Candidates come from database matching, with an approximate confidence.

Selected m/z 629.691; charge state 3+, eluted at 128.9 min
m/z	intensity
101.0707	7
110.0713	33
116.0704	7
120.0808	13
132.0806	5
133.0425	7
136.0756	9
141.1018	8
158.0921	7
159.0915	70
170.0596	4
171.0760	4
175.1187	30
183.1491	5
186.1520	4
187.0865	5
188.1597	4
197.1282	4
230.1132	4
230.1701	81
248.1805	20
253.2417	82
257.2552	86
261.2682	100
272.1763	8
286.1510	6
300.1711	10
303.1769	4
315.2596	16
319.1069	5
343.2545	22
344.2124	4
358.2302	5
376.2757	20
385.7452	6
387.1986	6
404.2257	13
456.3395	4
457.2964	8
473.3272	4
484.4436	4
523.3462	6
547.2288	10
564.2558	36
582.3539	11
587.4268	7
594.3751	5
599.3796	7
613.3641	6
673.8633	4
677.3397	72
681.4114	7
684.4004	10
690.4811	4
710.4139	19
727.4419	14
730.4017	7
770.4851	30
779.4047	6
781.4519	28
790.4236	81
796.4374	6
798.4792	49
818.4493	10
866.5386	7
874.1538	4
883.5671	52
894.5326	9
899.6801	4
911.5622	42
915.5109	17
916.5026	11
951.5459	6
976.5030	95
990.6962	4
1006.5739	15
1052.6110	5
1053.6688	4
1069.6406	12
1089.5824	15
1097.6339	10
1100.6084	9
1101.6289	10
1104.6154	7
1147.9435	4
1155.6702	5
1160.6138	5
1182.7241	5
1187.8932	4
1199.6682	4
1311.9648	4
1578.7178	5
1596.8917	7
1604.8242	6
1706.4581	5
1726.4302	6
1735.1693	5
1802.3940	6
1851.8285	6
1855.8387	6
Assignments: y1 at 175.1187, y3 at 303.1769, y4 at 404.2257, y5 at 564.2558, y6 at 677.3397, y7 at 790.4236, y8 at 976.5030, y9 at 1089.5824, y10 at 1160.6138, b3 at 599.3796, b4 at 727.4419, b5 at 798.4792, b6 at 911.5622, b7 at 1097.6339, y1-NH3 at 158.0921, y3-NH3 at 286.1510, y4-NH3 at 387.1986, y5-NH3 at 547.2288, b3-NH3 at 582.3539, b4-NH3 at 710.4139, b5-NH3 at 781.4519, b6-NH3 at 894.5326, a5 at 770.4851, a6 at 883.5671, a7 at 1069.6406, int TGA at 230.1132, int C[+57.0215]TG at 319.1069, imm. Q at 101.0707, imm. C(cam) at 133.0425, imm. W at 159.0915, cleaved tag at 230.1701
Shortlist:
#1 [+229.1629]-RVNQAIWLLC[+57.0215]TGAR (confidence 0.99)
Chemical formula: C80[13C]4H140N25[15N]O21S; Monoisotopic mass: 1886.0512 Da; Share of listed intensity explained: 52%; Backbone bonds with an ion: 10 of 13; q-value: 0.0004; Protein match: Small subunit ribosomal protein S5e (MGAL_10B090487, A0A8B6CES0); Stretches of unproven order: R1-N3, G12-A13

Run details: Source organism: Mytilus galloprovincialis. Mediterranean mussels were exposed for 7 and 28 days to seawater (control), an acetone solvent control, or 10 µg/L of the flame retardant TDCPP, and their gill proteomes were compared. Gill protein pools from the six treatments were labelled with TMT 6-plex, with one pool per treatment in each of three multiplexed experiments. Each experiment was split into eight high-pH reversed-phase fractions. The sample: run type: fraction series; material: gills; mixed conditions: control, solvent control (acetone) and TDCPP 10 µg/L at 7 and 28 days; extract: high pH reversed-phase peptide fraction; fraction: fraction 8. Peptides were produced with trypsin as the protease. Data were collected on LTQ Orbitrap Elite.